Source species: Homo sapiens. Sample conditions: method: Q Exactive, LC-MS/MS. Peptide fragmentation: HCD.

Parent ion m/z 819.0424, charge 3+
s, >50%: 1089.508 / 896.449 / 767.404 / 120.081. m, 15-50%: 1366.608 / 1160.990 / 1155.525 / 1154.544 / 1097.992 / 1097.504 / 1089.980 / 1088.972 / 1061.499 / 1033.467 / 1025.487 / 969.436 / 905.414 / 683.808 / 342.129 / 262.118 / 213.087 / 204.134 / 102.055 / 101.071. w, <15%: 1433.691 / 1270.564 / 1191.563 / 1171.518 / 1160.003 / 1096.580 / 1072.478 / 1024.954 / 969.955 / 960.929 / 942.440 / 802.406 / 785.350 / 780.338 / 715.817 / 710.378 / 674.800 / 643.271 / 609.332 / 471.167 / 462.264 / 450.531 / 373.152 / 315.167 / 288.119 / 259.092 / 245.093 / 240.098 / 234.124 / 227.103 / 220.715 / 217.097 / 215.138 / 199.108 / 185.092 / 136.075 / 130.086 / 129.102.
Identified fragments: [(462.26, "y4"), (609.33, "y5"), (710.38, "y6"), (767.40, "y7"), (896.45, "y8"), (1025.49, "y9"), (1154.54, "y10"), (1366.61, "y12"), (683.81, "y12++"), (905.41, "y16++"), (969.44, "y17++"), (1033.47, "y18++"), (1097.50, "y19++"), (262.12, "b2"), (802.41, "b6"), (1089.51, "b9"), (715.82, "b12++"), (780.34, "b13++"), (674.80, "y12-H2O++"), (960.93, "y17-NH3++"), (1024.95, "y18-NH3++"), (1088.97, "y19-NH3++"), (245.09, "b2-NH3"), (373.15, "b3-NH3"), (942.44, "b8-H2O"), (1072.48, "b9-NH3"), (234.12, "a2"), (185.09, "int(PD-CO)"), (199.11, "int(EP-CO)"), (213.09, "int(PD)"), (227.10, "int(EP)"), (259.09, "int(EE)"), (288.12, "int(TGE)"), (342.13, "int(EPD)"), (101.07, "imm Q"), (102.06, "imm E"), (120.08, "imm F")]
Call: FNQQQRTGEPDEEEGTFRSSI
Posterior probability: 99%
Alternatives: nothing close
Mods: none
Elemental formula: C102H155N31O40
Precursor mass error: +0.2 ppm
Matched intensity: 77%
Bond coverage: 13 of 20
Organism: Homo sapiens
Residues the ladder does not order: F1-N2, T7-E9, P10-D11, R18-I21